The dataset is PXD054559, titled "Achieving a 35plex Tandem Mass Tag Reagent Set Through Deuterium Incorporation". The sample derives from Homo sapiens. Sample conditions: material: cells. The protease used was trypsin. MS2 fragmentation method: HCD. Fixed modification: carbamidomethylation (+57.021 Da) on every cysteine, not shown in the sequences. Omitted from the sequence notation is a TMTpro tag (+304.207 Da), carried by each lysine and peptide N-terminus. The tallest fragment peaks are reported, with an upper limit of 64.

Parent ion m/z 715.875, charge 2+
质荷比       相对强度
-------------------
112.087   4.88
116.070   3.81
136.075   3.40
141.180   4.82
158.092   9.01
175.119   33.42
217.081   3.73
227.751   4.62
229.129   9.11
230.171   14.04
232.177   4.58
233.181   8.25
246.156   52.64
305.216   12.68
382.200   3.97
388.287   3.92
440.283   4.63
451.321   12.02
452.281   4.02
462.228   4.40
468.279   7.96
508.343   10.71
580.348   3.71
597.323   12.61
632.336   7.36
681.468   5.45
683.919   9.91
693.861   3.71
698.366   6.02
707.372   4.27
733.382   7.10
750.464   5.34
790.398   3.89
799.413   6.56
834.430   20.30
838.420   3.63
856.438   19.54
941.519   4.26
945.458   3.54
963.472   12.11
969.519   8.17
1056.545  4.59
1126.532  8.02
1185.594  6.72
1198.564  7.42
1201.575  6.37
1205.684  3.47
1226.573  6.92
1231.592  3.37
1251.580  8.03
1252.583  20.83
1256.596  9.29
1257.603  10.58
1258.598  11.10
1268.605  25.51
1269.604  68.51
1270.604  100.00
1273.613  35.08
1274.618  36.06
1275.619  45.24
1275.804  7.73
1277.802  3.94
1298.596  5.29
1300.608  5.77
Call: YETTGLSEAR
Posterior probability: 0.99
PTMs: only the fixed ones
Theoretical neutral mass: 1429.7374 Da
Intensity explained: 33%
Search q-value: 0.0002
Taxon: Homo sapiens
Observed mass: 1429.735 Da
Residues the ladder does not order: none
Matched peaks: 175.119 (y1) | 246.156 (y2) | 462.228 (y4) | 632.336 (y6) | 733.382 (y7) | 834.430 (y8) | 963.472 (y9) | 468.279 (b1) | 597.323 (b2) | 698.366 (b3) | 799.413 (b4) | 856.438 (b5) | 969.519 (b6) | 1056.545 (b7) | 1185.594 (b8) | 158.092 (y1-NH3) | 229.129 (y2-NH3) | 945.458 (y9-H2O) | 838.420 (b5-H2O) | 440.283 (a1) | 941.519 (a6) | 112.087 (immonium R-NH3) | 136.075 (immonium Y) | 305.216 (intact tag)